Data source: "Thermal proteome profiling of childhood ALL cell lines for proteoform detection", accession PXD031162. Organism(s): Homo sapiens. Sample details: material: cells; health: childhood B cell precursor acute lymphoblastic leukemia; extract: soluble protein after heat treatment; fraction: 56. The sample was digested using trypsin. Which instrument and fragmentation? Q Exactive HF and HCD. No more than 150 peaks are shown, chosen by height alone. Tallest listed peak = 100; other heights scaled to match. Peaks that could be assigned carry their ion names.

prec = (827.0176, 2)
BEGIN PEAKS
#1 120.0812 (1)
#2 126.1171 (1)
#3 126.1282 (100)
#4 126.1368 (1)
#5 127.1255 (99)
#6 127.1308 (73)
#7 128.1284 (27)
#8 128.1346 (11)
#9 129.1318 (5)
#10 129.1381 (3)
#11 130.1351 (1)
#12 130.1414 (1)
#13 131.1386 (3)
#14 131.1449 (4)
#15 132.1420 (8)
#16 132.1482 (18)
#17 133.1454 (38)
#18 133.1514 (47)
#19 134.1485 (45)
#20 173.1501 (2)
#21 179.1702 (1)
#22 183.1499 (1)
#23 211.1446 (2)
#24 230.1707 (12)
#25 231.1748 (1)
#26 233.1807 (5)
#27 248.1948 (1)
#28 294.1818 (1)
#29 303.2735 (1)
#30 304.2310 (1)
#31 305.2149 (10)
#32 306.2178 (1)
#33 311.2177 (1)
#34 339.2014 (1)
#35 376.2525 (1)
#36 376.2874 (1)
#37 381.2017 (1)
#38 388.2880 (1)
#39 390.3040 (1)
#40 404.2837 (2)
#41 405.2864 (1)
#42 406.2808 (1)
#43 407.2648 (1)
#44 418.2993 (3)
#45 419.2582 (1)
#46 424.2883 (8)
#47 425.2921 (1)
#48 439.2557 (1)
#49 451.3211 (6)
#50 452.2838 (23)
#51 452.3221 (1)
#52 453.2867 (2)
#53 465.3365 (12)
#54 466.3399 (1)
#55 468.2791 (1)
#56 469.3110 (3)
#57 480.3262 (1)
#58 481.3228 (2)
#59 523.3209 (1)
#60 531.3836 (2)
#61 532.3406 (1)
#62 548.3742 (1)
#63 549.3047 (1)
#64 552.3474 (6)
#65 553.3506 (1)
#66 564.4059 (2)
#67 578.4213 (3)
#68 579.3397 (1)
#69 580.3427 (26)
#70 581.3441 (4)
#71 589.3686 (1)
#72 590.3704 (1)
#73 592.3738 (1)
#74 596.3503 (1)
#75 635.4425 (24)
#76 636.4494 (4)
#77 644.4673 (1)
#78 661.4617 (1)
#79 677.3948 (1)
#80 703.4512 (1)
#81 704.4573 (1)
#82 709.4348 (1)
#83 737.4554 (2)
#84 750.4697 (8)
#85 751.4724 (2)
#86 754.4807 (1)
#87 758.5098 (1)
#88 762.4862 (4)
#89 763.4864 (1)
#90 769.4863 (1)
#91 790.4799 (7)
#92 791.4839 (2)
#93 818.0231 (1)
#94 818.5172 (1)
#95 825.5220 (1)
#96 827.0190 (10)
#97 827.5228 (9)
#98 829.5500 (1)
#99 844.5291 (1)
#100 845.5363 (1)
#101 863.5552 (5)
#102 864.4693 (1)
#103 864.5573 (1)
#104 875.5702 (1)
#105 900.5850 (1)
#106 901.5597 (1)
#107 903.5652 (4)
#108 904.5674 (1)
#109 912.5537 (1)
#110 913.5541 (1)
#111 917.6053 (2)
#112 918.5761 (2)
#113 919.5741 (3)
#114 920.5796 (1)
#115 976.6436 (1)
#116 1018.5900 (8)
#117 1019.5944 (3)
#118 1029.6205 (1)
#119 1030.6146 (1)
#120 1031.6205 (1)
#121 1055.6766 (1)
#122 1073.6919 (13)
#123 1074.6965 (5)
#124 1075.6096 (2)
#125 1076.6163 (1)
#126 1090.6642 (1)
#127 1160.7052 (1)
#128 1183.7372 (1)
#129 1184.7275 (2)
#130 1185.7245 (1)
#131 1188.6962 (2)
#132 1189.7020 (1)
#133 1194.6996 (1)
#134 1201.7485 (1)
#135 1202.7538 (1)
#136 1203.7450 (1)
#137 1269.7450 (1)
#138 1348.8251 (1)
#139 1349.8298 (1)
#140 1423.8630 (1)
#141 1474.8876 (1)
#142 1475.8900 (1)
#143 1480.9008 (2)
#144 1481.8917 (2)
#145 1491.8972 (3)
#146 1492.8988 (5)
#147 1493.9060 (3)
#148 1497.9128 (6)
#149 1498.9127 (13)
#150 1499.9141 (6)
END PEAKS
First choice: not identified